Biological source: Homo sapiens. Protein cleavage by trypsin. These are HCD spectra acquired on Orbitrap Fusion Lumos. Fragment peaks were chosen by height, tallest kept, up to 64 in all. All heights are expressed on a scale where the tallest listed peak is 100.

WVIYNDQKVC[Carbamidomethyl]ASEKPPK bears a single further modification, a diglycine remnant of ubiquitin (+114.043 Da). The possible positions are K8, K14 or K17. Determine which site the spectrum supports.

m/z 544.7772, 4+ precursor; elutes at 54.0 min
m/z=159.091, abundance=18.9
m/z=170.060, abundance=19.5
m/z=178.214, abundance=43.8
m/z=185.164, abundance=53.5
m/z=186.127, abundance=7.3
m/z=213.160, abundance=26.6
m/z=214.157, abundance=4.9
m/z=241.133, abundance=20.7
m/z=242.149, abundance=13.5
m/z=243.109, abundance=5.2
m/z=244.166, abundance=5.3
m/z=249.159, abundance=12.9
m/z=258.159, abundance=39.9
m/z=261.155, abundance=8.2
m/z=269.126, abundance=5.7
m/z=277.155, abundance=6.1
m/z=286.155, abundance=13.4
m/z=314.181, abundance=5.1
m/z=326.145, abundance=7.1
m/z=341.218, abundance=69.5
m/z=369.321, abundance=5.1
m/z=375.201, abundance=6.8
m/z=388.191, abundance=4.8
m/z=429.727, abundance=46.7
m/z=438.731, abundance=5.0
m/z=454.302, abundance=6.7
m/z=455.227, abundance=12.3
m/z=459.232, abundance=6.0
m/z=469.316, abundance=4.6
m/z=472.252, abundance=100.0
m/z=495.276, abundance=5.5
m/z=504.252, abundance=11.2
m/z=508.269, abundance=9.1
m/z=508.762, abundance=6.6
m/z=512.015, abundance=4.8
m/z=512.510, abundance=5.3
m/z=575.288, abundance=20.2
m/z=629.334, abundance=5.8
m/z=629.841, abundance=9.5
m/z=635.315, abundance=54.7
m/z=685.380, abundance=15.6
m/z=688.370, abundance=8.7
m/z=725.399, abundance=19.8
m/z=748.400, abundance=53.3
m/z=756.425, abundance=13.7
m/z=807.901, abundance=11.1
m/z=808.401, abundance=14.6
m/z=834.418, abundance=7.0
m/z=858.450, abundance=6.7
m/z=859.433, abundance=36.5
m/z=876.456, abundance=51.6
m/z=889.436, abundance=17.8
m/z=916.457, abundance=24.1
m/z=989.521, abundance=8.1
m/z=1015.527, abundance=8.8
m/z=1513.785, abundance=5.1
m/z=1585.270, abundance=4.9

The modification sits at K8, so the peptide is WVIYNDQK[GG]VC[Carbamidomethyl]ASEKPPK. y6 at 685.380, y7 at 756.425 and y8 at 916.457 can be explained by K8 but not by K14. For y3 at 341.218, y6 at 685.380 and y8 at 916.457, K8 gives a match and placement on K17 gives none.

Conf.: 99%
Peak annotations:
ion	m/z
Imm-W	159.09
y2	244.17
a2	258.16
b2	286.16
y3	341.22
y4	469.32
y9++	508.27
y10++	629.33
y6	685.38
y7	756.43
y13++	807.90
y13++ iso1	808.40
y14++	889.44
y8	916.46
y9	1015.53
Apparently also in the isolation window: GGAGVQVHQLLAGSGGAR (3+, m/z 545.63): b4 243.11, y6 504.25, y7 575.29, y8 688.37, b9 834.42